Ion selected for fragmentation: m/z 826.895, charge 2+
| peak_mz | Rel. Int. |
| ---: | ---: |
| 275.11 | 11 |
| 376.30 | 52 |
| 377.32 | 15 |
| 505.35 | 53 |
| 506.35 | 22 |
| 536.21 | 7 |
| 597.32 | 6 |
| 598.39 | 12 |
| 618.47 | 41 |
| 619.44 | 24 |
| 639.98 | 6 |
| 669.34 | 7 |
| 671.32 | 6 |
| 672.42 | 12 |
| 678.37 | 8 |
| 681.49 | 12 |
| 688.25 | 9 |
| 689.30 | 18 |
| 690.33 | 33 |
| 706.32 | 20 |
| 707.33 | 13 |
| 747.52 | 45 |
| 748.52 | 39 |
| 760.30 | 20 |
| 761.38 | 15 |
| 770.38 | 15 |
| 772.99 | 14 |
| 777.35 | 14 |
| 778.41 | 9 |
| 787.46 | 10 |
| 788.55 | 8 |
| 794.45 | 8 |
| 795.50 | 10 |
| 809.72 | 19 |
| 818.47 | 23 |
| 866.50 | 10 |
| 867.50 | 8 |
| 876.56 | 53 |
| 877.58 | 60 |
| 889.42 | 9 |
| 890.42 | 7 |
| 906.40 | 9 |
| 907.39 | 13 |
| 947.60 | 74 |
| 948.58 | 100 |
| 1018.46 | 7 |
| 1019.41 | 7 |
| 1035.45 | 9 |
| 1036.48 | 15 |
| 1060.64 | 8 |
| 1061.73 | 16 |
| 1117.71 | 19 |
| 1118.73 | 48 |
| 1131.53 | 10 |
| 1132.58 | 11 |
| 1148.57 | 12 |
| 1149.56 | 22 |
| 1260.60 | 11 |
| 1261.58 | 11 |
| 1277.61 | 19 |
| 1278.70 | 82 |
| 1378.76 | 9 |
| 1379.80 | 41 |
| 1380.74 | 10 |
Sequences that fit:
#1 NC(cam)TC(cam)GLAEELEK(tmt), 0.99
Theoretical neutral mass: 1651.7748 Da; Explained intensity: 46%; Bond coverage: 9 of 11; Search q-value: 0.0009; Taxon: Homo sapiens; Neutral mass: 1651.775 Da
Ions assigned:
ion	m/z
b2	275.11
y1	376.30
y1 isotope	377.32
y2	505.35
y2 isotope	506.35
b4	536.21
y3	618.47
a6	678.37
b6-H2O	688.25
b6-NH3	689.30
y10 2+	690.33
b6	706.32
y4	747.52
b7-NH3	760.30
b7	777.35
y5	876.56
b8-NH3	889.42
b8	906.40
y6	947.60
b9-NH3	1018.46
b9	1035.45
y7	1060.64
y8	1117.71
b10-NH3	1131.53
b10	1148.57
b11-NH3	1260.60
b11	1277.61
y10	1378.76

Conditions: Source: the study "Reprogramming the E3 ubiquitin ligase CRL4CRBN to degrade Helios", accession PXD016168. The origin of the sample is Homo sapiens. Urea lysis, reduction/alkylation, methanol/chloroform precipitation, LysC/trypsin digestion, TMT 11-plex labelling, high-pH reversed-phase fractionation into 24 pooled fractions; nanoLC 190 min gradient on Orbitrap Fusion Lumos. Recorded for this sample: run type: fraction series; strain: Jurkat; material: cells; health: T-cell acute lymphoblastic leukemia cell line; time: 4 hours; tmt channels: vehicle (DMSO) x3, ALV1 1 µM, ALV2 1 µM; fraction: 23. The protease used was trypsin. MS/MS on Orbitrap Fusion Lumos, fragmentation by CID. The fragment scans are low resolution (about ±0.5 m/z).